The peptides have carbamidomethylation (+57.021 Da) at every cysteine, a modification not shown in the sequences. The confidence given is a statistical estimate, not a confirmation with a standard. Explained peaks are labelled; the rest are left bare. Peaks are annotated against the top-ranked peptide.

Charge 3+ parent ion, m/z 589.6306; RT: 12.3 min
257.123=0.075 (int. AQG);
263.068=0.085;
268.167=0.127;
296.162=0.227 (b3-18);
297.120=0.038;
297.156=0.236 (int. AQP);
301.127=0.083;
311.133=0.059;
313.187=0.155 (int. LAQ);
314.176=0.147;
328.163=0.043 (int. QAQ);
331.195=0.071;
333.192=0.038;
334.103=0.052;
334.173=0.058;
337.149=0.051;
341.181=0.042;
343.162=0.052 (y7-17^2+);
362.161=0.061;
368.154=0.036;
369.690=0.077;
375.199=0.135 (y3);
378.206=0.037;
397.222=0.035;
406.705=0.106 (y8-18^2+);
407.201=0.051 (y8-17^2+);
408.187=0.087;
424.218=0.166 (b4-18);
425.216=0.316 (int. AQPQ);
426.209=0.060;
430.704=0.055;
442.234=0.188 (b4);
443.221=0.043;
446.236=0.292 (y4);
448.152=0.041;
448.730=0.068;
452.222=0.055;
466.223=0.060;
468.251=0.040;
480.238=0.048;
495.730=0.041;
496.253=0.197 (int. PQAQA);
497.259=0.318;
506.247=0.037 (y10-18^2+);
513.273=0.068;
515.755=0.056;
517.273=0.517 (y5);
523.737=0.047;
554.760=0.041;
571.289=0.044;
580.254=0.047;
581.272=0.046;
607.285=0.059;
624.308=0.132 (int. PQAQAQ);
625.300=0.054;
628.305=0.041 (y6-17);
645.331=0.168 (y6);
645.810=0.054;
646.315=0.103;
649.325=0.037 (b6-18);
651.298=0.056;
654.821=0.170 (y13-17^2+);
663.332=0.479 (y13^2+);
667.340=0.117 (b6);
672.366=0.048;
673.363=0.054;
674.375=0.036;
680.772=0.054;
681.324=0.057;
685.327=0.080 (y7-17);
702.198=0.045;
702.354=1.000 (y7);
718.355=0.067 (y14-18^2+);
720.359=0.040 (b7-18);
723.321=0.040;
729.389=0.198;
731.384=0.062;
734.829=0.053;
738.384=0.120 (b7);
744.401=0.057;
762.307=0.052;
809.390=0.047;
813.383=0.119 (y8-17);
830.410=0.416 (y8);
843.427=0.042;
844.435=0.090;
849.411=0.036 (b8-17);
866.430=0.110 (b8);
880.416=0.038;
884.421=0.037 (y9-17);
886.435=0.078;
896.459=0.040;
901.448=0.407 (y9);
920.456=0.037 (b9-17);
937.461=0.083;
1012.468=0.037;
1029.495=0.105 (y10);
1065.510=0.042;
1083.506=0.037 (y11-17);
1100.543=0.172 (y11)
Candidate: ELAQPQAQAQGQAAEAR
P(correct): 0.99
Mods: none; Elemental formula: C72H119N25O27; Precursor mass error: -0.4 ppm; Share of listed intensity explained: 63%; Cleavages seen: 10 of 16; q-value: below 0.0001; Protein's organism: Myxococcus xanthus; Measured neutral mass: 1765.870 Da; Order not shown by the fragments: E1-Q4, P5-Q6, E15-R17

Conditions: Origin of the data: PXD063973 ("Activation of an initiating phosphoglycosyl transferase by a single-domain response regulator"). This sample is of Myxococcus xanthus DK 1622 origin. Experimental condition: strain: DK1622 background; material: cells. Proteins were proteolysed with trypsin. The measurements used Orbitrap Exploris 480 as the mass spectrometer and HCD for fragmentation.